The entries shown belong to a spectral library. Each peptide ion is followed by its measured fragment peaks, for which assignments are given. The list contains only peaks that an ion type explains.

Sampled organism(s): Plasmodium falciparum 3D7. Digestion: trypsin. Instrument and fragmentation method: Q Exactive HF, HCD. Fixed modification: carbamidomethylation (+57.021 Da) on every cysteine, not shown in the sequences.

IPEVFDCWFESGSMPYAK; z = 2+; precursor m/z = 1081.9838
159.092(6) <imm. W>,183.149(20) <a2>,199.108(25) <internal-PE-CO>,200.140(12) <y2-H2O>
201.123(5) <y2-NH3>,211.144(27) <b2>,218.150(32) <y2>,227.102(88) <internal-PE>
233.128(22) <internal-PY-CO>,261.123(27) <internal-PY>,263.102(4) <internal-FD>,276.064(6) <internal-DC>
277.118(3) <internal-FE>,319.121(4) <internal-CW-CO>,322.175(4) <b3-H2O>,326.170(57) <internal-PEV>
332.160(24) <internal-PYA>,340.186(31) <b3>,347.116(6) <internal-CW>,381.213(14) <y3>
411.260(11) <a4>,423.132(11) <internal-FDC>,439.254(13) <b4>,462.142(8) <internal-DCW>
463.195(5) <internal-WFE>,473.237(6) <internal-PEVF>,478.266(100) <y4>,494.184(5) <internal-CWF>
588.268(17) <internal-PEVFD>,609.208(5) <internal-FDCW>,609.304(13) <y5>,696.335(8) <y6>
701.345(7) <b6>,748.292(4) <internal-PEVFDC>,753.364(14) <y7>,840.395(21) <y8>
969.444(12) <y9>,1047.455(4) <b8>,1116.502(17) <y10>,1302.585(8) <y11>
1462.599(8) <y12>,1577.632(7) <y13>,1724.675(7) <y14>
ID confidence: firm, 99%

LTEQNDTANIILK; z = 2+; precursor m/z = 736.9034
102.055(51) <imm. E>,129.103(83) <y1-H2O>,130.087(52) <y1-NH3>,147.113(100) <y1>
187.144(70) <a2>,197.129(94) <b2-H2O>,215.139(48) <b2>,242.186(13) <y2-H2O>
260.197(85) <y2>,299.170(14) <internal-ANI>,326.170(28) <b3-H2O>,341.218(10) <internal-NII>
359.155(16) <internal-TEQ>,373.280(46) <y3>,400.219(20) <internal-TANI>,402.164(14) <internal-NDTA>
412.252(16) <internal-ANII>,486.369(17) <y4>,600.406(25) <y5>,671.448(26) <y6>
772.491(38) <y7>,887.519(25) <y8>,984.528(11) <y9-NH3>,1001.559(30) <y9>
1112.584(15) <y10-NH3>
ID confidence: firm, 99%

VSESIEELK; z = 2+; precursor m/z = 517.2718
72.081(100) <imm. V>,84.045(9) <imm. E-H2O>,84.081(15) <imm. K-NH3>,86.097(44) <imm. L/I>
102.055(14) <imm. E>,129.102(18) <y1-H2O>,130.086(7) <y1-NH3>,147.113(11) <y1>
159.112(18) <a2>,169.097(6) <b2-H2O>,173.128(8) <internal-SI-CO>,187.107(10) <b2>
189.087(6) <internal-SE-CO>,199.071(6) <internal-SE-H2O>,201.123(7) <internal-SI>,215.139(4) <internal-IE-CO>
217.082(7) <internal-SE>,241.080(2) <internal-EE-H2O>,243.133(4) <internal-IE>,259.092(8) <internal-EE>
260.197(12) <y2>,286.103(7) <internal-SES-H2O>,304.114(5) <internal-SES>,312.155(4) <internal-ESI-H2O>
330.164(6) <internal-ESI>,371.230(7) <y3-H2O>,389.239(4) <y3>,459.207(7) <internal-ESIE>
631.358(4) <y5>,700.394(3) <y6-H2O>,718.401(7) <y6>,829.424(2) <y7-H2O>
847.437(4) <y7>,934.463(7) <y8>
ID confidence: firm, 99%

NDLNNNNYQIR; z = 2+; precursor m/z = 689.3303
101.072(14) <imm. Q>,112.087(9) <imm. R-NH3>,136.076(37) <imm. Y>,158.093(16) <y1-NH3>
175.120(78) <y1>,202.083(40) <a2>,212.066(14) <b2-H2O>,229.094(15) <internal-NN>
230.078(100) <b2>,288.205(32) <y2>,292.129(9) <internal-YQ>,343.162(25) <b3>
399.233(10) <y3-NH3>,416.261(28) <y3>,579.324(26) <y4>,693.368(23) <y5>
790.379(9) <y6-NH3>,807.405(27) <y6>,904.418(10) <y7-NH3>,921.464(39) <y7>
1018.465(22) <y8-NH3>,1035.501(58) <y8>,1148.571(15) <y9>
ID confidence: firm, 99%